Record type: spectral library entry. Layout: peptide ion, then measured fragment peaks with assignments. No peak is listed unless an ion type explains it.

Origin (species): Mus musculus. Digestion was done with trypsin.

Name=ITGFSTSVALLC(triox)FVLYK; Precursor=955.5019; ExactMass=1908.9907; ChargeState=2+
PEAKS
423.259=999 [y3]
310.176=663 [y2]
522.328=568 [y4]
147.113=364 [y1]
669.396=335 [y5]
120.081=181 [immonium F]
254.149=163 [b3-H2O]
130.086=154 [y1-NH3]
129.102=146 [y1-H2O]
215.139=132 [b2]
820.388=123 [y6]
187.144=109 [a2]
136.075=107 [immonium Y]
933.478=76 [y7]
272.159=67 [b3]
511.220=66 [internal LC(triox)FV]
1117.594=63 [y9]
292.165=61 [y2-H2O]
306.145=59 [internal TGF]
864.444=57 [b9]
197.128=52 [b2-H2O]
846.432=50 [b9-H2O]
525.236=48 [internal LLC(triox)F]
1046.551=45 [y8]
393.175=44 [internal TGFS]
488.248=42 [b5-H2O]
775.399=41 [b8-H2O]
959.512=40 [b10-H2O]
977.536=39 [b10]
END
Probability: 0.90

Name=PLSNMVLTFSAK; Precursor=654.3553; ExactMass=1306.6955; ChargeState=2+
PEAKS
183.149=999 [a2]
1097.566=356 [y10]
120.081=348 [immonium F]
211.144=341 [b2]
129.102=307 [y1-H2O]
666.383=207 [y6]
553.298=204 [y5]
147.113=170 [y1]
765.451=155 [y7]
305.182=138 [y3]
452.251=127 [y4]
298.176=126 [b3]
1211.650=119 [y11 13C]
130.086=114 [y1-NH3]
1210.651=101 [y11]
201.123=90 [y2-NH3]
1010.533=88 [y9]
218.151=87 [y2]
896.490=87 [y8]
412.219=69 [b4]
333.122=69 [internal SNM]
543.258=68 [b5]
432.191=58 [internal SNMV]
202.082=58 [internal SN]
645.846=55 [p-NH3 2+]
END
Probability: 0.99

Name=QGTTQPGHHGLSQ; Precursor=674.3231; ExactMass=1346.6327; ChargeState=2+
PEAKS
832.406=999 [y8]
541.272=237 [y5]
234.108=230 [y2]
665.319=215 [p-H2O 2+]
665.811=183 [p-NH3 2+]
147.076=151 [y1]
101.071=133 [a1]
814.393=117 [y8-H2O]
943.440=113 [y9-NH3]
370.171=108 [b4-H2O]
492.225=106 [b10-H2O 2+]
498.231=106 [b5-H2O]
599.307=104 [internal PGHHGL]
429.200=95 [internal PGHH]
388.183=94 [b4]
678.326=92 [y6]
371.154=90 [b4-NH3]
1061.515=89 [y10]
270.107=82 [b3-NH3]
186.087=81 [b2]
230.112=75 [internal TQ]
735.358=73 [y7]
269.124=71 [b3-H2O]
789.358=68 [b8-H2O]
287.135=67 [b3]
110.071=60 [immonium H]
416.706=59 [y8 2+]
548.766=57 [b11-H2O 2+]
486.218=56 [internal PGHHG]
END
Probability: 0.99